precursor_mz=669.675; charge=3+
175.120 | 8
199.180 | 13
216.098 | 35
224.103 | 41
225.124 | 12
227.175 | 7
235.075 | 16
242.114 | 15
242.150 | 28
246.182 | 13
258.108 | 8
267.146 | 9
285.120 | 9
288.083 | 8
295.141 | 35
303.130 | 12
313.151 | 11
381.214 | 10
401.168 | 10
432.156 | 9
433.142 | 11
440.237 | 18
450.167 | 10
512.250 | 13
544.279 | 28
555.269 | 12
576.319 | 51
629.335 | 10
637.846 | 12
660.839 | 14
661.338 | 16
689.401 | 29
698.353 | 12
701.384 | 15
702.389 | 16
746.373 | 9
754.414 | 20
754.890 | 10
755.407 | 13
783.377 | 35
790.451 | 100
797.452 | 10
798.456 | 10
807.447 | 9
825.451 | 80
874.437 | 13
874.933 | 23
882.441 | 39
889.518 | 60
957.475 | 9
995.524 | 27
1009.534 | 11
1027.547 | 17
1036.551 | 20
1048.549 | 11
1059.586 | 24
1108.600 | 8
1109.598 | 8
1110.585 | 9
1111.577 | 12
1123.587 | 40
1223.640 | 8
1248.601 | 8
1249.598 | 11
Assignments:
y1 +R	175.120
y3 +HQ	440.237
y4 +D	555.269
y6 +DL	783.377
y7 +V	882.441
y8 +L	995.524
y10 +DL	1223.640
y11^2 +D[Carbamidomethyl]	698.353
y12^2 +L	754.890
b2 +LQ	242.150
y12-NH3^2	746.373
y14-H2O^2	874.437
y14-NH3^2	874.933
b2-NH3	225.124
LD[Carbamidomethyl]D internal	401.168
Best match: LQQELD[Carbamidomethyl]DLLVDLDHQR (80%) / LQQELDD[Carbamidomethyl]LLVDLDHQR (10%)
Protein match: Myosin-9 (MYH9, P35579) | Precursor neutral mass: 2006.003 Da

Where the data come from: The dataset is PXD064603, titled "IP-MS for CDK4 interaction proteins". Sampled organism(s): Homo sapiens. Sample details: strain: HEK-293T; material: cells; genotype: Flag-CDK4 overexpression; treatment: anti-Flag immunoprecipitation; time: 48 h after transfection; extract: Flag M2-agarose pull-down, SDS-PAGE. Digestion protease: trypsin. Acquisition details: instrument Orbitrap Fusion Lumos, fragmentation HCD.